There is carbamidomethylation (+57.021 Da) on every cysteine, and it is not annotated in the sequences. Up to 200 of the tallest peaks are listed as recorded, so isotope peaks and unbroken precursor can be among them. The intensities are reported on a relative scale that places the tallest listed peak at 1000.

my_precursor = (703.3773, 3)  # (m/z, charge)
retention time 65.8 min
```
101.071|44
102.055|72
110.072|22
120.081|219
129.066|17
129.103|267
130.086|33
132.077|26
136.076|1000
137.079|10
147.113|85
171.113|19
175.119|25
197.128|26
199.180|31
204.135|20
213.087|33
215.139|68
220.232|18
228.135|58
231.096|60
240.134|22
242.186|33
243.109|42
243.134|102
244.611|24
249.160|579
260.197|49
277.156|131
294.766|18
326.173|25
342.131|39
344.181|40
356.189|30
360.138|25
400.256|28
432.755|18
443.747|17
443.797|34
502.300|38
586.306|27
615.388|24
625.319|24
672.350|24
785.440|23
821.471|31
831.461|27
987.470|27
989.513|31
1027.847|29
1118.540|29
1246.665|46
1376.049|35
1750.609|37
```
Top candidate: YLLETEIKEASSEINQIK
Match probability: 0.90
Other candidates: none
Mods: none | Matched intensity: 77% | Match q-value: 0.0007 | Neutral mass: 2107.110 Da
Peaks accounted for:
- y1, 147.113
- y2, 260.197
- y4, 502.300
- y5, 615.388
- y7, 831.461
- y9, 989.513
- y11, 1246.665
- b2, 277.156
- y1-H2O, 129.103
- y1-NH3, 130.086
- y2-H2O, 242.186
- a2, 249.160
- int. ET-H2O, 213.087
- int. LE-CO, 215.139
- int. IN, 228.135
- int. ET, 231.096
- int. NQ, 243.109
- int. LE, 243.134
- int. LET-H2O, 326.173
- int. ETE-H2O, 342.131
- int. LET, 344.181
- int. ETE, 360.138
- immonium Q, 101.071
- immonium E, 102.055
- immonium Y, 136.076
- immonium Y iso1, 137.079

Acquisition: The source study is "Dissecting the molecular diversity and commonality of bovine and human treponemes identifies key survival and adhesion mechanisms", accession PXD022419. Conditions of this sample: material: cell pellet. The protease used was trypsin. Data were collected on Q Exactive.